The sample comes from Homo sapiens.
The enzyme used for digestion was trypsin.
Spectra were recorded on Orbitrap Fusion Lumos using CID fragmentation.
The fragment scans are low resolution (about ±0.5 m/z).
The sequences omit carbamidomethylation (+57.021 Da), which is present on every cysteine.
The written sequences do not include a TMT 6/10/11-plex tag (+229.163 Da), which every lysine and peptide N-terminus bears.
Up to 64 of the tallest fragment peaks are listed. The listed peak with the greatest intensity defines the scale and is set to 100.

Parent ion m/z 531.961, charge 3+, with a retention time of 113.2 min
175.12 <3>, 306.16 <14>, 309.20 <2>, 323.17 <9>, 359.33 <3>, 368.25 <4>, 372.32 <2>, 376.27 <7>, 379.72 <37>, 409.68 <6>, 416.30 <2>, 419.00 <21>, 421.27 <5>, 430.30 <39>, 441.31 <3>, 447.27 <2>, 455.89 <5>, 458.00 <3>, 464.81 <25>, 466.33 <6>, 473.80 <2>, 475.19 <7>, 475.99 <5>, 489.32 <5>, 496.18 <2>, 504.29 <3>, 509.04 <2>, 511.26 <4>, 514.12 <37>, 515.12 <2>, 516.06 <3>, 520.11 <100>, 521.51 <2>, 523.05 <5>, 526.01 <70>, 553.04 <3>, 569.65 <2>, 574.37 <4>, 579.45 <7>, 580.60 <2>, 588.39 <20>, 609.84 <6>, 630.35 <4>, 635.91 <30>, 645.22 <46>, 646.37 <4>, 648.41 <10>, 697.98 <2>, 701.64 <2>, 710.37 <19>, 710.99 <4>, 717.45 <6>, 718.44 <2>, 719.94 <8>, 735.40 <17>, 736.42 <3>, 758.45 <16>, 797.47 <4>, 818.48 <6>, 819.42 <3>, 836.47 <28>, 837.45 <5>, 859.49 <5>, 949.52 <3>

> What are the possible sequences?
AACILTSQTLMR, 99%

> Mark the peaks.
y1 = 175.12, y2 = 306.16, b4(2+) = 323.17, y6(2+) = 368.25, b2 = 372.32, b5(2+) = 379.72, y7(2+) = 419.00, b6-18(2+) = 421.27, b6(2+) = 430.30, b7-18(2+) = 464.81, y8(2+) = 475.19, a3 = 504.29, y4 = 520.11, prec-18(3+) = 526.01, b9(2+) = 588.39, y5-18 = 630.35, b10-18(2+) = 635.91, b10(2+) or b4 = 645.22, y5 = 648.41, b11(2+) = 710.37, y6 = 735.40, y6+i = 736.42, b5 = 758.45, y7 = 836.47, y7+i = 837.45, b6 = 859.49, y8 = 949.52

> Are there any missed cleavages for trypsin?
There are none.

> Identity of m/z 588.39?
The peak at m/z 588.39 belongs to b9(2+), i.e. the first 9 residues (AACILTSQT), charge 2+.

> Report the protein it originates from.
Disco-interacting protein 2 homolog B (DIP2B, Q9P265), residues 1100 to 1111.